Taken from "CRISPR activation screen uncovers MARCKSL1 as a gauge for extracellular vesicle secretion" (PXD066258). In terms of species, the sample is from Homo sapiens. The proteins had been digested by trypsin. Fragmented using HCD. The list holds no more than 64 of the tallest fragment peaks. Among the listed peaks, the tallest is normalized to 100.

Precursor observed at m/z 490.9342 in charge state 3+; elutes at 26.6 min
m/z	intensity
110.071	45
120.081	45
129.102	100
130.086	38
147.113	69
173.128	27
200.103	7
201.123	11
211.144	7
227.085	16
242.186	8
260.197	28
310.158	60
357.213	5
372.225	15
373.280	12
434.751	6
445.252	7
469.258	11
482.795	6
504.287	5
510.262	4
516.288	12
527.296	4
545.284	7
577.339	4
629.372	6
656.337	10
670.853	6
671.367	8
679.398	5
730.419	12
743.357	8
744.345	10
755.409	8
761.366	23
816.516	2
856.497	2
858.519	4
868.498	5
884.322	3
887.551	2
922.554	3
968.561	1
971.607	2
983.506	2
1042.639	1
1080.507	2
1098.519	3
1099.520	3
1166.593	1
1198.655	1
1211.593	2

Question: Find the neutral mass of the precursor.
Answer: Applying (m/z − 1.00728) × 3 yields 1469.781 Da.

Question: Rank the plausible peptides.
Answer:
1. KVEEEEK[+226.0776]LLK [90%]

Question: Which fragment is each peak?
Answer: {"y1-H2O": 129.10, "y1-NH3": 130.09, "y1": 147.11, "b2-NH3": 211.14, "y2-H2O": 242.19, "y2": 260.20, "b3": 357.21, "y3": 373.28, "b6": 744.35, "y5": 856.50, "b7-H2O": 1080.51, "b7": 1098.52, "b7 M+1": 1099.52, "b8": 1211.59}

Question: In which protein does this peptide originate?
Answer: GRB10-interacting GYF protein 2 (GIGYF2, Q6Y7W6), residues 1114 to 1123.